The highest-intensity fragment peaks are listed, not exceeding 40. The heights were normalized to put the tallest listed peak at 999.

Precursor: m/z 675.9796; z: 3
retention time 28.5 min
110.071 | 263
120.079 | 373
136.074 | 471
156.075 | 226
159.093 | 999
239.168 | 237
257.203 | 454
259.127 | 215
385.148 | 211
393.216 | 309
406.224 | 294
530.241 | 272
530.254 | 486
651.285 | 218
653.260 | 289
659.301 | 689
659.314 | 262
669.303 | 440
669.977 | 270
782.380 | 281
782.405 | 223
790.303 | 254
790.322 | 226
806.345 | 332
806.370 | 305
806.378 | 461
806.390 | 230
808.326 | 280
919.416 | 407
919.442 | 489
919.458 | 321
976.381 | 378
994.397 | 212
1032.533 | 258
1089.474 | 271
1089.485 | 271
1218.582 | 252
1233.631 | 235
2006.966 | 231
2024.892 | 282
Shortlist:
#1 ESWMHHWLLFEMSRH, probability 99%
Calculated mass: 2024.9138 Da
Explained intensity: 49%
Protein: HLA class II histocompatibility antigen gamma chain (CD74, P04233)
Protein's organism: Homo sapiens
Precursor neutral mass: 2024.917 Da
Peak identities: [(159.093, "immonium W"), (659.301, "y5"), (919.442, "y7"), (530.254, "y4"), (976.381, "b7-H2O"), (120.079, "immonium F"), (806.370, "y6"), (653.260, "b5-H2O"), (808.326, "b6"), (1089.474, "b8-H2O"), (669.977, "precursor-H2O(3+)"), (110.071, "immonium H"), (1032.533, "y8"), (790.303, "b6-H2O"), (1218.582, "y9"), (156.075, "y1"), (994.397, "b7"), (385.148, "b3-H2O")]

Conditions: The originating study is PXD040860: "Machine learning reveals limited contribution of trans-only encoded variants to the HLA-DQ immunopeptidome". Sample origin: Homo sapiens. Sample conditions: run type: fraction series; strain: IHW09004; material: HLA-homozygous B lymphoblastoid cells; medium: RPMI with 15% fetal bovine serum and sodium pyruvate; extract: HLA-DQ-bound peptides (SPVL3 antibody affinity eluate); fraction: RP-HPLC fraction 25. No enzymatic digestion preceded the measurement of these peptides. Data were collected on TripleTOF 5600.